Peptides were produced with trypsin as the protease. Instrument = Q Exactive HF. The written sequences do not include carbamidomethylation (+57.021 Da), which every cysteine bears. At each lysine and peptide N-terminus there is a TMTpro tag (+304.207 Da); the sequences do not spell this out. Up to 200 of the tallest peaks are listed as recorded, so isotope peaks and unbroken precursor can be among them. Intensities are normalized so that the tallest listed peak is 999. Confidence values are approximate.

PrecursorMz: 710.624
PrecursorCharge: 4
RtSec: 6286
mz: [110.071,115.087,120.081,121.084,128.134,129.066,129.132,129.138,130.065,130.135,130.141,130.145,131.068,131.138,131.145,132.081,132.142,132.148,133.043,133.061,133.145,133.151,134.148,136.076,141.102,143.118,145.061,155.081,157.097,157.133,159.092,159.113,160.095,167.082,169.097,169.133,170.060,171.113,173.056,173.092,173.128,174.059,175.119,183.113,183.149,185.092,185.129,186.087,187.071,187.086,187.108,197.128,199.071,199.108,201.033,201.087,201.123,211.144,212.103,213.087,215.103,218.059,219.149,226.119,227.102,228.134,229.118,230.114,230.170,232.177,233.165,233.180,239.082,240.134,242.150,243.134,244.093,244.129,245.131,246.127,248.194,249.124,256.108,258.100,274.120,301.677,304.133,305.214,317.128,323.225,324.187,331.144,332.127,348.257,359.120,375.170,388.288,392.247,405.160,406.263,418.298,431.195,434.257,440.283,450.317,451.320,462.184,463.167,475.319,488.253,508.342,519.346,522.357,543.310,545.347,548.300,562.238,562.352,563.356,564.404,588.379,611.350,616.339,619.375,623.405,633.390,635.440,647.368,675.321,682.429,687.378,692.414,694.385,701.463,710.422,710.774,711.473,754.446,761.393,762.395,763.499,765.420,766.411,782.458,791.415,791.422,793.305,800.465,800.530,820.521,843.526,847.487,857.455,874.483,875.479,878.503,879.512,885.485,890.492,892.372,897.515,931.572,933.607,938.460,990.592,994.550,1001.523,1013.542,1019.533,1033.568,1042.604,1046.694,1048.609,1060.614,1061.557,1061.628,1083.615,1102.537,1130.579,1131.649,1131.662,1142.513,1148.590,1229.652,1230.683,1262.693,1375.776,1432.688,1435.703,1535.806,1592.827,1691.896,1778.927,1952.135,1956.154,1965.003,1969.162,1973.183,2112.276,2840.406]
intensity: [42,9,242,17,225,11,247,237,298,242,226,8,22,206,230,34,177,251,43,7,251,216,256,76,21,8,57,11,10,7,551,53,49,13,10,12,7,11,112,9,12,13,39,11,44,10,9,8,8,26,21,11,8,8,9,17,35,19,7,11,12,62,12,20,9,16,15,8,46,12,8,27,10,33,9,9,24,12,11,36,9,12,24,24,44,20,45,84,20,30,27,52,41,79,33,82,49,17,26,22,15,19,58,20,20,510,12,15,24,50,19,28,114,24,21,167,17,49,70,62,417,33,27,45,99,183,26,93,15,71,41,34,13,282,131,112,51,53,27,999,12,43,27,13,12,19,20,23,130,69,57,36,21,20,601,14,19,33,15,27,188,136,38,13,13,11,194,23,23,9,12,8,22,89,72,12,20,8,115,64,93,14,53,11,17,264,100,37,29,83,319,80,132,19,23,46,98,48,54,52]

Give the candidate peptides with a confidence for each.
ENVDIWSVGCIMAEMVLHK [99%]

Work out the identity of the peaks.
762.395 b(4), 875.479 b(5), 159.092 W immonium, 451.320 y(1), 588.379 y(2), 1592.827 y(11), 701.463 y(3), 1262.693 y(8), 134.148 reporter, 132.148 reporter, 133.145 reporter, 129.132 reporter, 130.135 reporter, 129.138 reporter, 131.145 reporter, 130.141 reporter, 128.134 reporter, 133.151 reporter, 131.138 reporter, 132.142 reporter, 548.300 b(2), 931.572 y(5), 1778.927 y(13), 800.530 y(4), 1130.579 b(7)-H2O, 1375.776 y(9), 647.368 b(3), 1060.614 y(6), 305.214 intact tag, 1535.806 y(10), 1691.896 y(12), 1061.557 b(6), 1131.649 y(7), 218.059 internal GC, 434.257 b(1), 1148.590 b(7), 159.113 internal SV-CO, 331.144 internal GCI, 160.095 W immonium M+1, 1965.003 y(14), 619.375 a(3), 274.120 internal WS, 133.043 C(cam) immonium, 110.071 H immonium, 332.127 internal MAE, 847.487 a(5), 201.123 internal DI-CO, 405.160 internal CIM, 256.108 internal WS-H2O, 406.263 a(1), 187.108 internal SV, 226.119 internal SVG-H2O, 317.128 internal VGC, 431.195 internal AEMV, 201.087 internal AE, 463.167 internal MAEM, 229.118 internal DI, 462.184 internal GCIM, 1042.604 y(6)-H2O, 215.103 internal VD, 244.129 internal SVG, 1229.652 b(8)-H2O, 245.131 internal IM, 169.097 internal SV-H2O, 157.097 internal VG, 1033.568 a(6), 173.092 internal AE-CO, 130.145 reporter
Probably mixed in: TLNPIFNETFQFSVPLAELAQR/4 at m/z 710.64, with 175.119 y(1), 519.346 b(2), 616.339 y(5), 633.390 b(3), 687.378 y(6), 800.465 y(7), 843.526 b(5), 897.515 y(8), 990.592 b(6), 1083.615 y(10), 1230.683 y(11)